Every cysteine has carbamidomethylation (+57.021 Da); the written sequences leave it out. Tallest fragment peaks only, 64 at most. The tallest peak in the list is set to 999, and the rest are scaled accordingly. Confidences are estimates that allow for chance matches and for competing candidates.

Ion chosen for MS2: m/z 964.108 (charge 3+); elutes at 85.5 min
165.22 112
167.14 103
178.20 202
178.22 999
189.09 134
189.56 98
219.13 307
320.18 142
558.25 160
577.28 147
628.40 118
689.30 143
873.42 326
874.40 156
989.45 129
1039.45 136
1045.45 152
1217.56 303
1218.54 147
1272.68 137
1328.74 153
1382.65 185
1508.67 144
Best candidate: DK(+114.04)EAMALDGTAYQGSSSTCILQETSL (confidence 0.90)
Theoretical neutral mass: 2889.3008 Da; Share of listed intensity explained: 46%; Cleavages seen: 9 of 25; Protein match: Sodium-dependent multivitamin transporter (SLC5A6, Q9Y289); Location: 610-635
Annotation: 189.09 -> internal ST; 219.13 -> y2; 320.18 -> y3; 558.25 -> b4; 577.28 -> y5; 689.30 -> b5; 873.42 -> b7; 1045.45 -> b9; 1217.56 -> b11; 1382.65 -> y13; 1508.67 -> b13

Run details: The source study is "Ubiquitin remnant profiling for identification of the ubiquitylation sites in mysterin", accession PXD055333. Taxon: Homo sapiens. Conditions of this sample: strain: HEK293T; material: cells; genotype: mysterin wild type overexpression; extract: K-ε-GG ubiquitin remnant peptide enrichment. Digest: trypsin. Spectra from Orbitrap Fusion Lumos, fragmentation method HCD.